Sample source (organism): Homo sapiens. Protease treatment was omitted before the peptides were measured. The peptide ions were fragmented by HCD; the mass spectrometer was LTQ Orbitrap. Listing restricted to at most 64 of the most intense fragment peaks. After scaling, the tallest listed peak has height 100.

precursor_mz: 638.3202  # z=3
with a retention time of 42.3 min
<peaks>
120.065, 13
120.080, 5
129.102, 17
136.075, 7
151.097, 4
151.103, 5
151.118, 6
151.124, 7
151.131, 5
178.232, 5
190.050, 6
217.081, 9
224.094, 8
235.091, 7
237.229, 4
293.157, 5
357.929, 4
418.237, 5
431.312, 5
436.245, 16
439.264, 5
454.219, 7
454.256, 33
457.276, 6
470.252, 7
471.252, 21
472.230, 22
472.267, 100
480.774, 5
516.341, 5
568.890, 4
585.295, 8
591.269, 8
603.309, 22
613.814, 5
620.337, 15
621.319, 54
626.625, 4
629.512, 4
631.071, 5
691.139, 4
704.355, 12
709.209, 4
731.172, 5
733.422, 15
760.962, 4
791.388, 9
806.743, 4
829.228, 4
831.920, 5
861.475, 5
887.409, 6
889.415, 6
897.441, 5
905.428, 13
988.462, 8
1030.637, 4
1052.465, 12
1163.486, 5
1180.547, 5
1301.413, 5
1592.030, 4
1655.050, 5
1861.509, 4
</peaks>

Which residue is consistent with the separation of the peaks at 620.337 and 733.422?
Gap 113.085: leucine or isoleucine (L/I), residue mass 113.084.

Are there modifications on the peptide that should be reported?
Yes, namely oxidation on M8.

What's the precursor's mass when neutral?
1911.939 Da; that is (m/z − 1.00728) times 3.

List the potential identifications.
KNTLYLQM[Oxidation]NSLRAEDT
Posterior probability: 99%

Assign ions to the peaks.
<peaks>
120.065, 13 y1
120.080, 5 ?
129.102, 17 ?
136.075, 7 imm Y
151.097, 4 ?
151.103, 5 ?
151.118, 6 ?
151.124, 7 ?
151.131, 5 ?
178.232, 5 ?
190.050, 6 ?
217.081, 9 y2-H2O
224.094, 8 ?
235.091, 7 y2
237.229, 4 ?
293.157, 5 ?
357.929, 4 ?
418.237, 5 ?
431.312, 5 ?
436.245, 16 ?
439.264, 5 b4-H2O
454.219, 7 ?
454.256, 33 ?
457.276, 6 b4
470.252, 7 ?
471.252, 21 ?
472.230, 22 ?
472.267, 100 ?
480.774, 5 ?
516.341, 5 ?
568.890, 4 ?
585.295, 8 ?
591.269, 8 y5
603.309, 22 b5-NH3
613.814, 5 ?
620.337, 15 b5
621.319, 54 ?
626.625, 4 ?
629.512, 4 ?
631.071, 5 ?
691.139, 4 ?
704.355, 12 y6
709.209, 4 ?
731.172, 5 ?
733.422, 15 b6
760.962, 4 ?
791.388, 9 y7
806.743, 4 ?
829.228, 4 ?
831.920, 5 ?
861.475, 5 b7
887.409, 6 y8-H2O
889.415, 6 ?
897.441, 5 b15^2
905.428, 13 y8
988.462, 8 y9-CH4SO
1030.637, 4 ?
1052.465, 12 y9
1163.486, 5 y10-NH3
1180.547, 5 ?
1301.413, 5 ?
1592.030, 4 ?
1655.050, 5 ?
1861.509, 4 ?
</peaks>

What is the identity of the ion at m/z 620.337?
m/z 620.337: b5, the first 5 residues (KNTLY), charge 1+.

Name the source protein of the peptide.
Immunoglobulin heavy variable 3-30-5 (IGHV3-30-5, P0DP03), residues 95 to 110; the same sequence is also encoded elsewhere (other genes: 6).